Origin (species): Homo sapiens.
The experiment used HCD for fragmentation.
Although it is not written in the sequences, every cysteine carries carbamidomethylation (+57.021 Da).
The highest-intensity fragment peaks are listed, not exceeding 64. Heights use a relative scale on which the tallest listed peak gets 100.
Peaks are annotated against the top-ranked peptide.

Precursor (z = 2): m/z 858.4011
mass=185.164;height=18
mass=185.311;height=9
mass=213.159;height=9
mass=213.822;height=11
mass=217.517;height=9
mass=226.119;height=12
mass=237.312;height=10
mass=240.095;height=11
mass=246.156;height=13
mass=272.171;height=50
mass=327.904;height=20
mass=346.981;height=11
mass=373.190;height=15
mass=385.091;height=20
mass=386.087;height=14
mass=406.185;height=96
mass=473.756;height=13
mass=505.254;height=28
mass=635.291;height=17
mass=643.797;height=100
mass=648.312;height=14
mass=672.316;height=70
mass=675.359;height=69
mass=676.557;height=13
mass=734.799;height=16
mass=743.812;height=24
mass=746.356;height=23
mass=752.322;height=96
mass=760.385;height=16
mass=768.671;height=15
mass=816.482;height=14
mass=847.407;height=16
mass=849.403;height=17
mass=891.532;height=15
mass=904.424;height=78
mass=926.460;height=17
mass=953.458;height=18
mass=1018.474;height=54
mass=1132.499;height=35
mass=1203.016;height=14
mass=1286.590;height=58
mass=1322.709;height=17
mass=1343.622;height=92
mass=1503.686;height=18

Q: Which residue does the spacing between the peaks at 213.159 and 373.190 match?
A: It works out to 160.031, which fits cysteine (C) with carbamidomethylation (residue mass 160.031).

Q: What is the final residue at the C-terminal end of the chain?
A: Arginine, R.

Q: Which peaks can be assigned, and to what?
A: 246.156 is y2 +AR; 406.185 is y3 +C; 505.254 is y4 +V; 675.359 is y6 +GL; 847.407 is y8 +GD; 904.424 is y9 +G; 1018.474 is y10 +N; 1286.590 is y13 +PGN; 643.797 is y13(2+); 1343.622 is y14 +G; 672.316 is y14(2+); 752.322 is y15(2+) +C; 213.159 is b2 +VI; 373.190 is b3 +C; 635.291 is y13-NH3(2+); 743.812 is y15-NH3(2+); 185.164 is a2; 849.403 is precursor-H2O(2+)

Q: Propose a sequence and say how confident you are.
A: VICGPGNNGGDGLVCAR
Certainty: 99%
Alternative assignments: nothing close

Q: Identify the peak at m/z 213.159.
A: What appears at m/z 213.159 is b2, namely the first 2 residues (VI), charge 1+.

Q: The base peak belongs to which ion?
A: The ion y13(2+) accounts for m/z 643.797: the last 13 residues (PGNNGGDGLVCAR), charge 2+.